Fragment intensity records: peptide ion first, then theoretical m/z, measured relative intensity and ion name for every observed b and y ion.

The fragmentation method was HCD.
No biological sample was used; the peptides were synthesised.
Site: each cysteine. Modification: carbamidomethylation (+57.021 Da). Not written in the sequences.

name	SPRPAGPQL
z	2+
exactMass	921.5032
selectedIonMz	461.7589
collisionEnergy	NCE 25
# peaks
132.102 <13> [y1]
185.092 <3> [b2]
260.160 <2> [y2]
283.656 <3> [b6++]
332.182 <38> [b7++]
341.193 <43> [b3]
357.213 <10> [y3]
396.212 <100> [b8++]
414.235 <4> [y4]
418.243 <4> [y8++]
438.246 <1> [b4]
509.283 <20> [b5]
566.305 <95> [b6]
582.325 <10> [y6]
663.357 <5> [b7]
738.426 <4> [y7]
791.416 <37> [b8]
835.478 <1> [y8]

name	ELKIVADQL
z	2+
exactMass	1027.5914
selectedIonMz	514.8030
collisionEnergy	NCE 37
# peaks
132.102 <96> [y1]
243.134 <100> [b2]
260.160 <14> [y2]
371.229 <30> [b3]
484.313 <57> [b4]
583.381 <30> [b5]
654.419 <18> [b6]
769.445 <24> [b7]
786.472 <13> [y7]
897.504 <7> [b8]

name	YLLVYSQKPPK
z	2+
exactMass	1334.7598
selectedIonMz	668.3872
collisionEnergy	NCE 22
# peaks
147.113 <4> [y1]
244.166 <9> [y2]
277.155 <74> [b2]
341.218 <78> [y3]
390.239 <66> [b3]
424.237 <3> [y7++]
469.313 <8> [y4]
473.771 <13> [y8++]
489.307 <32> [b4]
530.313 <100> [y9++]
586.856 <18> [y10++]
597.372 <7> [y5]
652.370 <11> [b5]
684.404 <42> [y6]
739.403 <3> [b6]
847.467 <92> [y7]
867.461 <9> [b7]
946.536 <52> [y8]
995.556 <24> [b8]
1059.620 <44> [y9]

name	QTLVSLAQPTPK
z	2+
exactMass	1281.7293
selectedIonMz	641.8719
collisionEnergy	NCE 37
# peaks
147.113 <12> [y1]
230.114 <35> [b2]
244.166 <100> [y2]
343.198 <15> [b3]
345.213 <8> [y3]
442.266 <59> [y4]
570.325 <4> [y5]
641.362 <30> [y6]
754.446 <14> [y7]
841.478 <64> [y8]
940.546 <22> [y9]
1053.630 <12> [y10]
1154.678 <2> [y11]